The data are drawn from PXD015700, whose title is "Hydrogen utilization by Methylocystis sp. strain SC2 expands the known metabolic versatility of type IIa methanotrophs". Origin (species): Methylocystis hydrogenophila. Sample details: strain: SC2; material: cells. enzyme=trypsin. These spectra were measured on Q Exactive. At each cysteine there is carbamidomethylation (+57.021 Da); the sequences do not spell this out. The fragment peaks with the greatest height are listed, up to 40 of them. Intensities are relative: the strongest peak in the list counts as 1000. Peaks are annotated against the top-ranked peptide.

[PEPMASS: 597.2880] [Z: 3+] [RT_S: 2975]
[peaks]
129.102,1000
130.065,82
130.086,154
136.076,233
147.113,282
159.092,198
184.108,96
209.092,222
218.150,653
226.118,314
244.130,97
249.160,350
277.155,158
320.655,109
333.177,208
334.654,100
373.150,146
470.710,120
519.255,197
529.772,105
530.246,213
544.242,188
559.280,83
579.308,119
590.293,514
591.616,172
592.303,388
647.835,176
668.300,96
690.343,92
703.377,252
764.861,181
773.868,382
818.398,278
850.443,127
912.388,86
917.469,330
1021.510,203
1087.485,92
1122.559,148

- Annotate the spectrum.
  * 147.113 = y1 +K
* 218.150 = y2 +A
* 333.177 = y3 +D
* 519.255 = y4 +W
* 590.293 = y5 +A
* 703.377 = y6 +I
* 850.443 = y7 +F
* 1021.510 = y9 +GN
* 1122.559 = y10 +T
* 773.868 = y14++
* 244.130 = b2 +DK
* 668.300 = b6
* 334.654 = b6++
* 470.710 = b9++ +TGN
* 1087.485 = b10 +F
* 544.242 = b10++
* 129.102 = y1-H2O
* 130.086 = y1-NH3
* 764.861 = y14-H2O++
* 226.118 = b2-H2O
* 591.616 = parent-NH3+++
* 373.150 = AWD internal
* 159.092 = immonium W

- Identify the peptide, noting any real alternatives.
  DKGETHTGNFIAWDAK
How sure: 0.99

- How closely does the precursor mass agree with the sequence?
  Using the theoretical m/z of 597.2883, one obtains an error of -0.5 ppm.

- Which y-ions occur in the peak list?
  y1, y2, y3, y4, y5, y6, y7, y9, y10 and y14.

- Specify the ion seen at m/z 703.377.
  m/z 703.377 represents y6, namely the last 6 residues (IAWDAK), charge 1+.

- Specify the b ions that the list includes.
  b2, b6, b9 and b10.